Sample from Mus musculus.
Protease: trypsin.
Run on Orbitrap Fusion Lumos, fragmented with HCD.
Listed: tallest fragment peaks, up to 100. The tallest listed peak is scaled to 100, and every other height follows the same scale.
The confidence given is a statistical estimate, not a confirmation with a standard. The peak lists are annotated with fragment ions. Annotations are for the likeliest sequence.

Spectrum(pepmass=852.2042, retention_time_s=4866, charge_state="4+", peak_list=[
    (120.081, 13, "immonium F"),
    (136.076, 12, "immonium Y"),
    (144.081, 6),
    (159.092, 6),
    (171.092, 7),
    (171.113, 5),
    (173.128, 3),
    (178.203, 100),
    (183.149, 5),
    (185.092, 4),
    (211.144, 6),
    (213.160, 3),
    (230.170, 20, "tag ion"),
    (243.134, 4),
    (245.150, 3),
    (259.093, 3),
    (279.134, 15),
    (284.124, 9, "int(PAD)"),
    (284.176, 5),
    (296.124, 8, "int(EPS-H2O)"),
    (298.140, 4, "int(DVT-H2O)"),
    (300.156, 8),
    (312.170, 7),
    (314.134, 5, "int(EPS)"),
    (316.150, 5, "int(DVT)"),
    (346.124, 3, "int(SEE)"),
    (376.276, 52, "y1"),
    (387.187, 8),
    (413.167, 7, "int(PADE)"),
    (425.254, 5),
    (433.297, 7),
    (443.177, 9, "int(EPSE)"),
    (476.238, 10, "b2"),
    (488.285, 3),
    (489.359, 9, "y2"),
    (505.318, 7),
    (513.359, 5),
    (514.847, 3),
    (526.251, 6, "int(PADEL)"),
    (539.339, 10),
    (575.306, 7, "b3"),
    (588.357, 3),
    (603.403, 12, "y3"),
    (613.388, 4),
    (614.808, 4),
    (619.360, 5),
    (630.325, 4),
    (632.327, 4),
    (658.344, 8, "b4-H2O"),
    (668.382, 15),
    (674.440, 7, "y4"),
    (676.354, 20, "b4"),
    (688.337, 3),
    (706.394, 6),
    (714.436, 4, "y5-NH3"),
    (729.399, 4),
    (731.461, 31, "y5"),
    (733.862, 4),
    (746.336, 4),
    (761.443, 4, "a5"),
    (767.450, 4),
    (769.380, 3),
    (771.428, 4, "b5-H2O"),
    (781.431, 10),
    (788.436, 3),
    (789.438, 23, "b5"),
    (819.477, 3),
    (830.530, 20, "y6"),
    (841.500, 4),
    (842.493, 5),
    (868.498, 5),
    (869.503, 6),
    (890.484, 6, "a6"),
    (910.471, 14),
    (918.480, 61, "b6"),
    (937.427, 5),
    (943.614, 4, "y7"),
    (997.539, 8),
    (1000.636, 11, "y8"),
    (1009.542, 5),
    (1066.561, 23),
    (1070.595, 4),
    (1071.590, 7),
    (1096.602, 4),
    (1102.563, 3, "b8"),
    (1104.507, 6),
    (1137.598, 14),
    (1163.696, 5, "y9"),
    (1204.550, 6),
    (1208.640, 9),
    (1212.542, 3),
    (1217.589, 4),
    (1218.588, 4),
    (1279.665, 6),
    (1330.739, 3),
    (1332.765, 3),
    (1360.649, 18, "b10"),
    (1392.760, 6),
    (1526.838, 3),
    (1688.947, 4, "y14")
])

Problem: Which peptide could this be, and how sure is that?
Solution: [TMT6plex]-MDVTIEPSEEPLFPADELYGIVGANLK[TMT6plex] [very high, 99%]

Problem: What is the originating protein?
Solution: Methylcrotonoyl-CoA carboxylase beta chain, mitochondrial (Mccc2, Q3ULD5), residues 300 to 326.

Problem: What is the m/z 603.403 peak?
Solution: mz=603.403; ion=y3; description=the last 3 residues (NLK), charge 1+